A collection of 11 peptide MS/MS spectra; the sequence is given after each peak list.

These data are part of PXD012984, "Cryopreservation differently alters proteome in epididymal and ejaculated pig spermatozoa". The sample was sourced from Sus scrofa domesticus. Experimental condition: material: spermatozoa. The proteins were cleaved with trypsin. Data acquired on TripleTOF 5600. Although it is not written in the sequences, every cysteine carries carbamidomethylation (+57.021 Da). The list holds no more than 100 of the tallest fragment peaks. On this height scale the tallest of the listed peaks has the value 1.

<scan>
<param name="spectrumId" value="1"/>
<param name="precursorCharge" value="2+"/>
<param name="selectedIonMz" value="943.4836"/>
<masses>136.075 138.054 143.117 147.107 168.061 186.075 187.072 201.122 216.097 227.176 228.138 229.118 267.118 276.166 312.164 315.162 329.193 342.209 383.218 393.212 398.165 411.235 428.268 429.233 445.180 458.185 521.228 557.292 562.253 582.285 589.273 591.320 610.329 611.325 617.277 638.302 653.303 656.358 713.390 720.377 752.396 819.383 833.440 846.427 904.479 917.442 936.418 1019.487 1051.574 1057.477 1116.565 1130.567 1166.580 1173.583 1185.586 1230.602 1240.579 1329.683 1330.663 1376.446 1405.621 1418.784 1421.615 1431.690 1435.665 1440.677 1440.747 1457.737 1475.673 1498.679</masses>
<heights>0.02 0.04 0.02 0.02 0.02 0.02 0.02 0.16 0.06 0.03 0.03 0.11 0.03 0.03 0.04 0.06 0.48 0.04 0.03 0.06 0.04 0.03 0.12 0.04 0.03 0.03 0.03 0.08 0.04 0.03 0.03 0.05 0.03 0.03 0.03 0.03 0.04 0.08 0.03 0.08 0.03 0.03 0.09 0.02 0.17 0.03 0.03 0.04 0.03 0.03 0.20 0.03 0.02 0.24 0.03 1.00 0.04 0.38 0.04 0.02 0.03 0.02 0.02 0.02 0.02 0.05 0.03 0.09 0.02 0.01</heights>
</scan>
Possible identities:
1. EVLSQVGGPDALEYVPGR (99%)
Assignments:
136.08  Y immonium
187.07  internal-DA
201.12  a2
216.10  internal-SQ
229.12  b2
312.16  y3-NH3
329.19  y3
411.24  y4-NH3
428.27  y4
429.23  b4
557.29  b5
591.32  y5
656.36  b6
713.39  b7
720.38  y6
752.40  b8-H2O
833.44  y7
904.48  y8
1116.57  y10
1173.58  y11
1230.60  y12
1329.68  y13
1440.68  b14-H2O
1457.74  y14

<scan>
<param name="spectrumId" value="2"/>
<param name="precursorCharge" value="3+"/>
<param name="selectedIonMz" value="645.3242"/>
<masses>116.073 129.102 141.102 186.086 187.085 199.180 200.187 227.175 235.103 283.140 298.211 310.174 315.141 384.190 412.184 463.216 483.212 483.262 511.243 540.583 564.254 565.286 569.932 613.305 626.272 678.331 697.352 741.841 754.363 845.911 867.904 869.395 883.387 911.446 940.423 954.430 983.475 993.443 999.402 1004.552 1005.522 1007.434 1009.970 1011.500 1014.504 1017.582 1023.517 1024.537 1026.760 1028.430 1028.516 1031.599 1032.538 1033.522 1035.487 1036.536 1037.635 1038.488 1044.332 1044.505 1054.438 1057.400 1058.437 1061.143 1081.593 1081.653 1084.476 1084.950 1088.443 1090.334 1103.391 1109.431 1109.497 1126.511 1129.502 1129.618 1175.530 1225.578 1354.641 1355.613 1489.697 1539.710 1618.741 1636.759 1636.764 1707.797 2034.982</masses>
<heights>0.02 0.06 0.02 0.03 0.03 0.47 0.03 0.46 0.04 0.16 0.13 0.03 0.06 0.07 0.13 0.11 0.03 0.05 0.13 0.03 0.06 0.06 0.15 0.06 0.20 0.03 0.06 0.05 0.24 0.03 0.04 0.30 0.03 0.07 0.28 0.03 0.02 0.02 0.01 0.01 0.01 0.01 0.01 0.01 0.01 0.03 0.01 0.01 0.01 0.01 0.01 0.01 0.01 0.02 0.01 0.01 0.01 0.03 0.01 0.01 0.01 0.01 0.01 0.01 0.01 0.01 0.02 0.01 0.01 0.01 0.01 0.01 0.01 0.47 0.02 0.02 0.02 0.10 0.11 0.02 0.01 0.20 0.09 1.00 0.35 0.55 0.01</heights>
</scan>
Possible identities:
1. LLAPGQEVWADKYCQR (99%)
Assignments:
186.09  internal-GQ
199.18  a2
227.18  b2
283.14  internal-PGQ
298.21  b3
412.18  internal-PGQE
463.22  y3
569.93  y14³⁺
626.27  y4
741.84  y11²⁺
754.36  y5
869.40  y6
940.42  y7
1109.50  y8-NH3
1126.51  y8
1225.58  y9
1354.64  y10
1539.71  y12
1618.74  y13-H2O
1636.76  y13
1707.80  y14

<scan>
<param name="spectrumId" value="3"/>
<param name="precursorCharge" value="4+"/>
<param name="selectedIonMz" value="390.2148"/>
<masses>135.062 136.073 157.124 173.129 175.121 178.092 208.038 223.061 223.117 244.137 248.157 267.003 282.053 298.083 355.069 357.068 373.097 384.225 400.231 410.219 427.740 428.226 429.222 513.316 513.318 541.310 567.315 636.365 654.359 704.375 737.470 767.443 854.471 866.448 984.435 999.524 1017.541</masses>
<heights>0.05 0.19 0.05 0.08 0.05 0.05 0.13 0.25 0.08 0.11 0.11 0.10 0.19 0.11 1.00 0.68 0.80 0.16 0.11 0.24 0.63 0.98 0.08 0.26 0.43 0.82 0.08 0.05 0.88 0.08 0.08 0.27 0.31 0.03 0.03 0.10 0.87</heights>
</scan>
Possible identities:
1. SRPSIYSLSYTKR (99%)
Assignments:
175.12  y1
244.14  b2
384.23  y6²⁺
400.23  a4
410.22  b4-H2O
427.74  y7²⁺
428.23  b4
513.32  a5
541.31  b5
654.36  y5
704.38  b6
767.44  y6
854.47  y7
999.52  y8-H2O
1017.54  y8

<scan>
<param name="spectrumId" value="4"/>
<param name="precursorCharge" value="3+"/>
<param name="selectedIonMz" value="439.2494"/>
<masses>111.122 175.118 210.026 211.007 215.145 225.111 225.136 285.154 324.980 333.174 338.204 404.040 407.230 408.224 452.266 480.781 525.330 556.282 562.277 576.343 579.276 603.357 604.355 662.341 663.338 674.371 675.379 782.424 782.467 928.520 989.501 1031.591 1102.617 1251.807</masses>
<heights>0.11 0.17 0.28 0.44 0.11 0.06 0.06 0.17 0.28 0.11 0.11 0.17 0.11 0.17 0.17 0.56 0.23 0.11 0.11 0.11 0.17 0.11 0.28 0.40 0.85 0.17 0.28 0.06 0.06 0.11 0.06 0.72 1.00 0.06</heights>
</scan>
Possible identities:
1. GGVAAGAGLHPPRR (90%)
Assignments:
175.12  y1
285.15  b4
452.27  y8²⁺
480.78  y9²⁺
525.33  y4
1031.59  y10
1102.62  y11

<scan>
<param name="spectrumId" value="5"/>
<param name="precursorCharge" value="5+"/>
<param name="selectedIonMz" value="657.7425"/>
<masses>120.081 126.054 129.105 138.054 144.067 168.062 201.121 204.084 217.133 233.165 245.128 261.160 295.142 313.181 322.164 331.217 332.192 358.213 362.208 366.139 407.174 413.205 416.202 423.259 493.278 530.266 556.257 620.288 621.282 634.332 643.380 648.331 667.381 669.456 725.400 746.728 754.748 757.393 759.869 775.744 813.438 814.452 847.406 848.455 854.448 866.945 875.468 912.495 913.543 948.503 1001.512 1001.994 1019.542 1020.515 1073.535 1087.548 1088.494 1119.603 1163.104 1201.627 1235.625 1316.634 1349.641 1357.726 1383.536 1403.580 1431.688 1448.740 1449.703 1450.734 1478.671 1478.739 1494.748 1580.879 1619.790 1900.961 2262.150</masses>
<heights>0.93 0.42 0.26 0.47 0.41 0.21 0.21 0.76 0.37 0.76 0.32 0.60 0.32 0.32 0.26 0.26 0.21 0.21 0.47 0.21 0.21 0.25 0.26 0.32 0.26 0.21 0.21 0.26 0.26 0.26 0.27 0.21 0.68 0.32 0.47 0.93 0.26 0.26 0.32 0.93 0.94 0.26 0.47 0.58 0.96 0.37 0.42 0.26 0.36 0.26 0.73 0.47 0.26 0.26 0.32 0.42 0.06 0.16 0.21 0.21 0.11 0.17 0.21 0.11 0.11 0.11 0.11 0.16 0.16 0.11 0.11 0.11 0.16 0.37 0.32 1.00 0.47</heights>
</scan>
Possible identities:
1. VANGAFTGEISPGM(+15.99)IKDLGATWVVLGHSERR (90%)
Assignments:
120.08  F immonium
331.22  y2
530.27  y4-NH3
725.40  y13-H2O²⁺
746.73  y20³⁺
775.74  y21³⁺
813.44  y22³⁺
847.41  b9
848.46  y15²⁺
854.45  y7
875.47  y24³⁺
912.50  y16²⁺
1119.60  y20²⁺
1163.10  y21²⁺
1450.73  y13-NH3
1580.88  y14

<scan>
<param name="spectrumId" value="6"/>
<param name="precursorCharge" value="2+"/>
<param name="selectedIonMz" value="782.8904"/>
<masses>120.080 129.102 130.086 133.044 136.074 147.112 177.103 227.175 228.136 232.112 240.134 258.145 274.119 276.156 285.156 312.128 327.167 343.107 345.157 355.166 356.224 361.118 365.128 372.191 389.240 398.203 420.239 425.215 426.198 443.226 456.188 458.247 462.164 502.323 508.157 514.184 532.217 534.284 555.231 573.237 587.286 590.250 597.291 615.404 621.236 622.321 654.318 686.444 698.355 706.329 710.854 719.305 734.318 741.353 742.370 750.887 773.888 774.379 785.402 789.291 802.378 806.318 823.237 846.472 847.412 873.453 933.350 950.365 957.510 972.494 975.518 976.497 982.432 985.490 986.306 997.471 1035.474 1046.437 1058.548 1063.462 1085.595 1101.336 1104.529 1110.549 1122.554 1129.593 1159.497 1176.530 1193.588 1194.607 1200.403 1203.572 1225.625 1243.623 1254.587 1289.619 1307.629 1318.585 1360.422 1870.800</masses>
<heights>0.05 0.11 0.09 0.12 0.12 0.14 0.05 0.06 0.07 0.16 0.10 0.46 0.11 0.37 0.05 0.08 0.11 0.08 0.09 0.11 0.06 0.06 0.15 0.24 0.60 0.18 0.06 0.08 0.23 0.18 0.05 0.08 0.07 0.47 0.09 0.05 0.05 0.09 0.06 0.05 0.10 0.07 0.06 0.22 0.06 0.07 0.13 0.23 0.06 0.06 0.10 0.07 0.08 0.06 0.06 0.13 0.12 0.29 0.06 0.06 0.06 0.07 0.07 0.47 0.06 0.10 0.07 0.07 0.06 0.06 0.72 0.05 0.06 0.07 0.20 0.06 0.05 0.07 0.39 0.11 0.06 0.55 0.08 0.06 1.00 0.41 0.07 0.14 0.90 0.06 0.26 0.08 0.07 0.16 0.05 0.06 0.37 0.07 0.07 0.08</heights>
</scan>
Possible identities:
1. SGLNAM(+15.99)ECALLLEK (99%)
Assignments:
129.10  y1-H2O
130.09  y1-NH3
133.04  C(cam) immonium
147.11  y1
227.18  internal-LL
228.14  internal-LN
240.13  b3-H2O
258.15  b3
276.16  y2
285.16  internal-GLN
343.11  internal-ECA-H2O
345.16  internal-CAL
355.17  b4-NH3
361.12  internal-ECA
372.19  b4
389.24  y3
425.22  b5-H2O
426.20  b5-NH3
443.23  b5
462.16  internal-NAM(+15.99)E
502.32  y4
573.24  b6-NH3
590.25  b6
597.29  y10²⁺
615.40  y5
622.32  y11-CH4SO²⁺
654.32  y11²⁺
686.44  y6
710.85  y12²⁺
719.31  b7
750.89  prec-CH4SO²⁺
773.89  prec-H2O²⁺
774.38  prec-NH3²⁺
846.47  y7
933.35  b9-NH3
950.37  b9
957.51  y8-H2O
975.52  y8
1046.44  b10-NH3
1058.55  y9-CH4SO
1063.46  b10
1104.53  y9-H2O
1122.55  y9
1129.59  y10-CH4SO
1159.50  b11-NH3
1176.53  b11
1193.59  y10
1225.63  b12-CH4SO
1289.62  b12
1307.63  y11

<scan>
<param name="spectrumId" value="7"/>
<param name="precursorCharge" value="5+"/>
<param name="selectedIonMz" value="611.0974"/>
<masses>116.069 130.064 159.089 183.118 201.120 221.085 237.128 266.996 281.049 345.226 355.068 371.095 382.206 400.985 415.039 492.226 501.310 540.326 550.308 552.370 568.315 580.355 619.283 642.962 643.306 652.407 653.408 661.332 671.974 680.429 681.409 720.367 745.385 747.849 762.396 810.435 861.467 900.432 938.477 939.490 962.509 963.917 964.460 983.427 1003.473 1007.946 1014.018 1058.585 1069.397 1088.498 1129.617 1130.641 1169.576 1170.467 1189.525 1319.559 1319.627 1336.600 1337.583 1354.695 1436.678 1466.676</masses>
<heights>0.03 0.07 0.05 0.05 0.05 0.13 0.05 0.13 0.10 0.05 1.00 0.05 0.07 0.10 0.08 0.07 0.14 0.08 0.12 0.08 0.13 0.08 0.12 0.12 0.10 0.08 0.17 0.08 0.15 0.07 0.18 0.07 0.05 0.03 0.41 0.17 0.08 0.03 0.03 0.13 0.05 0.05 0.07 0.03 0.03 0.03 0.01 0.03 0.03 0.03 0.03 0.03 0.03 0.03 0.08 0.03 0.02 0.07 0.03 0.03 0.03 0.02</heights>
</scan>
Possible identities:
1. RPQVSLEEVSPQEHVFTSTSGHWEER (90%)
Assignments:
492.23  y8-H2O²⁺
540.33  a5
550.31  b5-H2O
568.32  b5
619.28  y4
642.96  y16³⁺
653.41  a6
671.97  y17³⁺
681.41  b6
939.49  b8
983.43  y8-H2O
1189.53  y10
1319.56  y11-NH3
1336.60  y11

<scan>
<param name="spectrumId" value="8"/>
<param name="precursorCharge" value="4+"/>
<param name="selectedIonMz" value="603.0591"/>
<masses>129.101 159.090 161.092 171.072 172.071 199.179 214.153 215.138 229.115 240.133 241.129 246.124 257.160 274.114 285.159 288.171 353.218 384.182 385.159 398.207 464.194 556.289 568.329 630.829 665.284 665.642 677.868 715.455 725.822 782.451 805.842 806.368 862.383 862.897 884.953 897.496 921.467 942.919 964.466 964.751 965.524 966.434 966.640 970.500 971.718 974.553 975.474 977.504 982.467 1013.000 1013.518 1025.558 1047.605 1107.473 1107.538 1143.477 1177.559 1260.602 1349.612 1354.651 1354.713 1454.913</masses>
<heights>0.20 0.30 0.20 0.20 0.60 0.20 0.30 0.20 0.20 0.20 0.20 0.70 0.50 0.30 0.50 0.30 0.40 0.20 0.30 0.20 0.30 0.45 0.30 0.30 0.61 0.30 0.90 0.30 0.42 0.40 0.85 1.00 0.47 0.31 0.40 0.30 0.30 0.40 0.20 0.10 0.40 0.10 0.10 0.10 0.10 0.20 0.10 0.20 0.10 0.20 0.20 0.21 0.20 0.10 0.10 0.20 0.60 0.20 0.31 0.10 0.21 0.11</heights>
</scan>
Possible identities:
1. TSPVADAAGWVDVDKDTLQHKR (90%)
Assignments:
159.09  W immonium
161.09  a2
568.33  y4
677.87  y11²⁺
782.45  y6
897.50  y7
921.47  b18²⁺
977.50  y17²⁺
1013.00  y18²⁺
1354.71  y11

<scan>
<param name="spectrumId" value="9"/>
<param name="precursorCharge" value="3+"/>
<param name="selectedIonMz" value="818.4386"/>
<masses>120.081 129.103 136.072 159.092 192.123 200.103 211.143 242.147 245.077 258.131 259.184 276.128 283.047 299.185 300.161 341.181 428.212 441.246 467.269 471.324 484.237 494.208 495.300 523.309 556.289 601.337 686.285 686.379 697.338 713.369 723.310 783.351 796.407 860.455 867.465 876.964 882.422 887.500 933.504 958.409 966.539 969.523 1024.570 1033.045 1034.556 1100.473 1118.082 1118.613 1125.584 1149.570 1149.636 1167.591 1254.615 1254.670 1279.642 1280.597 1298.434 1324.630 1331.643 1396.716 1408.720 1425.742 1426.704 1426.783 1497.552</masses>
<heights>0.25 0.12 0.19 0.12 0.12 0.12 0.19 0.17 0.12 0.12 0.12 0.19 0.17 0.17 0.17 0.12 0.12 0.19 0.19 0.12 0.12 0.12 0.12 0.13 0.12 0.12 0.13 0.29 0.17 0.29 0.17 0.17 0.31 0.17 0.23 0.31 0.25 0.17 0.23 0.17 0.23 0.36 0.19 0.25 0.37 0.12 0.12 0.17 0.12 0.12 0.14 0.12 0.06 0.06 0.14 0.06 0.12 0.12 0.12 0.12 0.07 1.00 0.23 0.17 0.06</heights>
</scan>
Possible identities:
1. AFGLQAIDLVYIDFRDGEGLLK (90%)
Assignments:
120.08  F immonium
129.10  y1-H2O
428.21  internal-QAID
713.37  y12²⁺
876.96  y15²⁺
887.50  y8
933.50  y16²⁺
1033.05  y18²⁺
1034.56  y9
1149.57  y10
1408.72  y12-NH3
1425.74  y12

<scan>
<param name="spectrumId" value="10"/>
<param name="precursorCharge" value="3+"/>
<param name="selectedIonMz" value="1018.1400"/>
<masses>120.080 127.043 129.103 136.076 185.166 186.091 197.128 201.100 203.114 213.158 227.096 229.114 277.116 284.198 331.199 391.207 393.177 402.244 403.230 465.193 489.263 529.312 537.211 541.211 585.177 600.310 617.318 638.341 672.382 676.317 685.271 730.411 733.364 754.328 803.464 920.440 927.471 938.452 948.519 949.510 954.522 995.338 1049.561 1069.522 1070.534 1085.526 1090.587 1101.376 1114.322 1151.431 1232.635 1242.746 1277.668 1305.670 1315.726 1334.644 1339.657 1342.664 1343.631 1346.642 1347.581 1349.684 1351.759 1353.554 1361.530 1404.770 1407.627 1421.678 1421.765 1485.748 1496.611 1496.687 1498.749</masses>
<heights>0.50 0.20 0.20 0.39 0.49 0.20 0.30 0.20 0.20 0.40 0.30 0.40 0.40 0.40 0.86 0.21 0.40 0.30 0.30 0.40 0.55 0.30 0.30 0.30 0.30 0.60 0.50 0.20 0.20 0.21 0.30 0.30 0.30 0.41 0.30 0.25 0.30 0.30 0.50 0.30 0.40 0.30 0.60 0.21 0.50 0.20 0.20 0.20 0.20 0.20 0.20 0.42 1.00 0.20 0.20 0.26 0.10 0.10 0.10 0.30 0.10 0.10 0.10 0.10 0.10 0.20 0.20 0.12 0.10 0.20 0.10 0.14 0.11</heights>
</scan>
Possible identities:
1. VIATQYFDMFEGDNSGPMTAFIQSAPSK (90%)
Assignments:
120.08  F immonium
129.10  y1-H2O
136.08  Y immonium
185.17  a2
213.16  b2
284.20  b3
331.20  y3
393.18  internal-TQY
489.26  y5
541.21  internal-FDMF
600.31  y6-NH3
617.32  y6
730.41  y7
920.44  b8-H2O
938.45  b8
948.52  y9
1049.56  y10
1069.52  b9
1277.67  y12

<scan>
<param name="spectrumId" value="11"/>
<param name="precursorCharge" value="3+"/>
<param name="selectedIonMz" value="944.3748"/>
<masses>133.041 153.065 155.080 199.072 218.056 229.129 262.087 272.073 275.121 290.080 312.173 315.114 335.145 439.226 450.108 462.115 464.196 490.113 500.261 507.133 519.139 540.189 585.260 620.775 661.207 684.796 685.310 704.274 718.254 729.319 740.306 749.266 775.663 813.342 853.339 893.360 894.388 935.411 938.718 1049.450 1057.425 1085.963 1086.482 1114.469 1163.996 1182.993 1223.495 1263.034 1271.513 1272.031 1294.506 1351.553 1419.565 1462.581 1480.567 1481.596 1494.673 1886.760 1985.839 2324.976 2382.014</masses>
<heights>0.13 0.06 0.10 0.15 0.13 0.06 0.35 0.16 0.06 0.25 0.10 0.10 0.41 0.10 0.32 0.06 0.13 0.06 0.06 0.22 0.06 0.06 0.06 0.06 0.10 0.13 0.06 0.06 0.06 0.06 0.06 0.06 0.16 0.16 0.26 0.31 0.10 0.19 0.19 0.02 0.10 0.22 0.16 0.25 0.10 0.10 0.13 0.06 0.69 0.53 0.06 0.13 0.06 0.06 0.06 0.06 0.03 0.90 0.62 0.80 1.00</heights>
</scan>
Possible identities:
1. CECGPGGQVTCQEGAACRPYEECR (99%)
Assignments:
133.04  a1
155.08  internal-GP
262.09  a2
272.07  b2-H2O
290.08  b2
315.11  internal-CGP
335.15  y2
450.11  b3
464.20  y3
507.13  b4
620.78  y9²⁺
661.21  b6
684.80  y11²⁺
740.31  y12-H2O²⁺
813.34  y13²⁺
853.34  y6
893.36  y14²⁺
1057.43  y17²⁺
1085.96  y18²⁺
1114.47  y19²⁺
1182.99  y21-NH3²⁺
1223.50  y9-NH3
1271.51  y22²⁺
1294.51  y10-NH3
1351.55  y11-NH3
1480.57  y12-NH3
1886.76  y15
1985.84  y16
2324.98  y20
2382.01  y21